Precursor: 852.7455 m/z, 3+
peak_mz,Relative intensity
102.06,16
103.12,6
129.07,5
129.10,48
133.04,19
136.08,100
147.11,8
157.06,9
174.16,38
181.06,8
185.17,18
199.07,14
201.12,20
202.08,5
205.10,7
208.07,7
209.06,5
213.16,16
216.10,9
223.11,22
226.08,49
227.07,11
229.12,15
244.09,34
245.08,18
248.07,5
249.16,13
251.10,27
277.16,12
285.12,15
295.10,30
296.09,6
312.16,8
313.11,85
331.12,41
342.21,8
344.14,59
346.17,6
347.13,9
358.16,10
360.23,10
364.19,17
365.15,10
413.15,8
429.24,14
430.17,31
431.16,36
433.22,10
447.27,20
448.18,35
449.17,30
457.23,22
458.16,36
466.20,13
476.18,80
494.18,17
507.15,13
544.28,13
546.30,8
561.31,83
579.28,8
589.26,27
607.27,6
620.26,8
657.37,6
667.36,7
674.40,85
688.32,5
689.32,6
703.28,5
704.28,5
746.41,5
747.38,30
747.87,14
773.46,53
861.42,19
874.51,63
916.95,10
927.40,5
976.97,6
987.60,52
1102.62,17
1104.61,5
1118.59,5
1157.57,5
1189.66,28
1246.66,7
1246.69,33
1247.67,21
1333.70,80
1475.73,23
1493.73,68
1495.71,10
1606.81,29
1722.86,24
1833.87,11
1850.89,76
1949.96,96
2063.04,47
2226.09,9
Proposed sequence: ENSYIVEDIC(cam)SGSDLTVINSGRK [almost certain, 99%]
PTMs: carbamidomethylation on C10
Chemical formula: C106H174N30O41S
Calculated monoisotopic mass: 2555.2173 Da
Precursor mass error: -1.0 ppm
Share of listed intensity explained: 75%
Cleavages seen: 20 of 22
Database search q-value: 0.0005
Source protein: Phospholipid phosphatase-related protein type 4 (Plppr4, G3V864)
Location: 225-247
Taxon: Rattus norvegicus
Precursor neutral mass: 2555.215 Da
Peak assignments:
- 147.11: y1
- 360.23: y3
- 447.27: y4
- 561.31: y5
- 674.40: y6
- 773.46: y7
- 874.51: y8
- 987.60: y9
- 1102.62: y10
- 1189.66: y11
- 1246.66: y12
- 1333.70: y13
- 667.36: y13²⁺
- 1493.73: y14
- 747.38: y14²⁺
- 1606.81: y15
- 861.42: y16²⁺
- 1850.89: y17
- 1949.96: y18
- 2063.04: y19
- 2226.09: y20
- 244.09: b2
- 331.12: b3
- 494.18: b4
- 607.27: b5
- 129.10: y1-H2O
- 544.28: y5-NH3
- 657.37: y6-NH3
- 429.24: y8-NH3²⁺
- 1475.73: y14-H2O
- 1833.87: y17-NH3
- 916.95: y17-H2O²⁺
- 226.08: b2-H2O
- 227.07: b2-NH3
- 313.11: b3-H2O
- 476.18: b4-H2O
- 589.26: b5-H2O
- 688.32: b6-H2O
- 689.32: b6-NH3
- 102.06: a1
- 216.10: a2
- 466.20: a4
- 579.28: a5
- 185.17: IV-CO internal
- 201.12: TV internal
- 202.08: NS internal
- 213.16: IV internal
- 223.11: SY-CO internal
- 229.12: VE internal
- 245.08: ED internal
- 248.07: C(cam)S internal
- 251.10: SY internal
- 277.16: YI internal
- 344.14: VED internal
- 346.17: SYI-H2O internal
- 358.16: EDI internal
- 364.19: SYI internal
- 133.04: imm(C(cam))
- 136.08: imm(Y)

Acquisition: The specimen is from Rattus norvegicus. Sample details: material: primary hippocampal neurons, immunoprecipitate; time: 10 days in vitro. Peptides were generated by digestion with trypsin. The mass spectrometer used for acquisition was Q Exactive HF-X. Where isotope peaks gave a fragment's charge, it was converted to its singly charged m/z.